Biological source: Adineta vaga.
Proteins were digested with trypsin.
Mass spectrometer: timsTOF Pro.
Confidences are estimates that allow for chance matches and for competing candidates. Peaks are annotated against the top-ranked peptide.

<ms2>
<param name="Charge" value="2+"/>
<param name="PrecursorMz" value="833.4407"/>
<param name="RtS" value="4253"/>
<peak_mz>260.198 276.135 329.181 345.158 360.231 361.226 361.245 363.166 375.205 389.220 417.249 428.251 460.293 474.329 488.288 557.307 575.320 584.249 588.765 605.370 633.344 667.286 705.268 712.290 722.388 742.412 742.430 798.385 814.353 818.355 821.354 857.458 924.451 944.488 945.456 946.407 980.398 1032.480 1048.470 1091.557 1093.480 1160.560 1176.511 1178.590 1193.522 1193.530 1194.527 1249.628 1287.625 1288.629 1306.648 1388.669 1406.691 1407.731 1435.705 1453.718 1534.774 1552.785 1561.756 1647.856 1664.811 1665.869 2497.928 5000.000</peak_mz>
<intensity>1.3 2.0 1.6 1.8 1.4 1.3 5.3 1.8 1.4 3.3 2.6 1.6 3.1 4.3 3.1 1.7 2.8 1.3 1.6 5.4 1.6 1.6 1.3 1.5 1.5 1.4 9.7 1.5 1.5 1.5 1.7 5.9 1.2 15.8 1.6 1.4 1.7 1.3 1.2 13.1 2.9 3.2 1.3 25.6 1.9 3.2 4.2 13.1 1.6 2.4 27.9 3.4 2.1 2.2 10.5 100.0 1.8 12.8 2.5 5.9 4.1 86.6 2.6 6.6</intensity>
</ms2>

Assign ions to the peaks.
mz,ion
260.20,y2
276.14,int. FGA
360.23,b3
361.25,y3
363.17,int. FGAS
375.21,int. VFGA
417.25,b4
460.29,a5
474.33,y4
488.29,b5
557.31,b6-H2O
575.32,b6
722.39,b7
944.49,y8
1091.56,y9
1178.59,y10
1249.63,y11
1287.63,b12-H2O
1288.63,y12-H2O
1306.65,y12
1388.67,b13-H2O
1406.69,b13
1435.71,y13-H2O
1453.72,y13
1534.77,y14-H2O
1552.79,y14
1665.87,precursor

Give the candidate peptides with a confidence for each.
LVFGASFADHM[Oxidation]LTIK - 0.85 / LVFGASFADH[Oxidation]MLTIK - 0.15
Same sequence; the site is what is uncertain.

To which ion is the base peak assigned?
Ion y13 is the peak at m/z 1453.718: the last 13 residues (FGASFADHMLTIK), charge 1+.

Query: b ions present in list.
b3, b4, b5, b6, b7 and b13.

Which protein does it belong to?
Branched-chain-amino-acid aminotransferase (QVE165_LOCUS14859, A0A814GRF0, Adineta steineri), residues 45 to 59; number of other genes with the same peptide: 3.